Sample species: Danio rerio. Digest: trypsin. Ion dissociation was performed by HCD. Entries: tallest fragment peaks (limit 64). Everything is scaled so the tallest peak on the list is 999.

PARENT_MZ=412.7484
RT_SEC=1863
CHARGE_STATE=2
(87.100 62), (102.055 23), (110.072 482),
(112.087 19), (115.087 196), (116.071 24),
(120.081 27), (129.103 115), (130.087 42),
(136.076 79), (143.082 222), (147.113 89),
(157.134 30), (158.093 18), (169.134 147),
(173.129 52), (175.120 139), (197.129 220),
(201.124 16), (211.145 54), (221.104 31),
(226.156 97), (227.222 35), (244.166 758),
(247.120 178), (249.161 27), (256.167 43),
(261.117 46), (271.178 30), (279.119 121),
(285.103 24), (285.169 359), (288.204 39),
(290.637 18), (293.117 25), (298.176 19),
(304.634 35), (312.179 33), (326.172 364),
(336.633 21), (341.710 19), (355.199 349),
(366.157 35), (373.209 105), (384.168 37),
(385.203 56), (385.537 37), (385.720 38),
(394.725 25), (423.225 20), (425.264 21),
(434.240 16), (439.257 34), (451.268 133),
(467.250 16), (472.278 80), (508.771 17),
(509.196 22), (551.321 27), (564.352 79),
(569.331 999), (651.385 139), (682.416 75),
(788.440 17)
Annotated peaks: {"y1": 147.113, "y2": 244.166, "y3": 373.209, "y4": 472.278, "y5": 569.331, "y5^2": 285.169, "y6": 682.416, "y6^2": 341.710, "b2": 143.082, "b3": 256.167, "y1-18": 129.103, "y1-17": 130.087, "y2-18": 226.156, "y3-18": 355.199, "y5-18": 551.321, "a2": 115.087, "int. PV-28": 169.134, "int. PV": 197.129, "int. IP": 211.145, "int. PVE": 326.172, "int. PVEP": 423.225, "int. IPVE": 439.257, "immonium E": 102.055}
Best match: AAIPVEPK
Conf.: 0.99
Monoisotopic mass: 823.4804 Da
Precursor error: +2.3 ppm
Bonds covered: 6 of 7
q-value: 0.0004
Protein match: Zgc:174935 protein (zgc:174935, A8WGR0)
Position in protein: 195-202
Order taken from the database: none